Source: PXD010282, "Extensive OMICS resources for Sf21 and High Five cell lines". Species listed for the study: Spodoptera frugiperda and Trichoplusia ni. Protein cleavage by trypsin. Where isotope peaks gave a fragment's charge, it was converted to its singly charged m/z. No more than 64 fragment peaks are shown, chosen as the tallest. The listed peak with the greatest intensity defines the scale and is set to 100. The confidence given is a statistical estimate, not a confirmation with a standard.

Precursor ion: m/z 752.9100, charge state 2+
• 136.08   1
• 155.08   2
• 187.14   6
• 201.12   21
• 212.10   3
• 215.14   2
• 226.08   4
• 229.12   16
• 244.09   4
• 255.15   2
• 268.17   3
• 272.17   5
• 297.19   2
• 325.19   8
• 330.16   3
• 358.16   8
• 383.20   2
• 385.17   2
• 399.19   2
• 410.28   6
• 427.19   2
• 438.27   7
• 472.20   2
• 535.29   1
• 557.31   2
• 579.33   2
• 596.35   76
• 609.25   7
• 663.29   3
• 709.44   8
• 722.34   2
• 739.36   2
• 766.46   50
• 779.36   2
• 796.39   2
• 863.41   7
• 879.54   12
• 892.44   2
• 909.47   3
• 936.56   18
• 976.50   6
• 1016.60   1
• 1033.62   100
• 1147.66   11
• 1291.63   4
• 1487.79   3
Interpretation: DLENPGLGIPGGLPR
Estimated confidence: 99%
Mods: none
Chemical formula: C66H109N19O21
Explained intensity: 88%
Cleavages seen: 9 of 14
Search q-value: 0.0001
Peak labels: y2 = 272.17; y6 = 596.35; y7 = 709.44; y8 = 766.46; y9 = 879.54; y10 = 936.56; y11 = 1033.62; y12 = 1147.66; b2 = 229.12; b3 = 358.16; b4 = 472.20; b7 = 739.36; b8 = 796.39; b9 = 909.47; y2-NH3 = 255.15; y6-NH3 = 579.33; b6-NH3 = 609.25; b7-NH3 = 722.34; b8-NH3 = 779.36; b9-NH3 = 892.44; a2 = 201.12; a3 = 330.16; PG internal = 155.08; NP internal = 212.10; EN-H2O internal = 226.08; EN internal = 244.09; PGL internal = 268.17; PGLG internal = 325.19; PGLGI internal = 438.27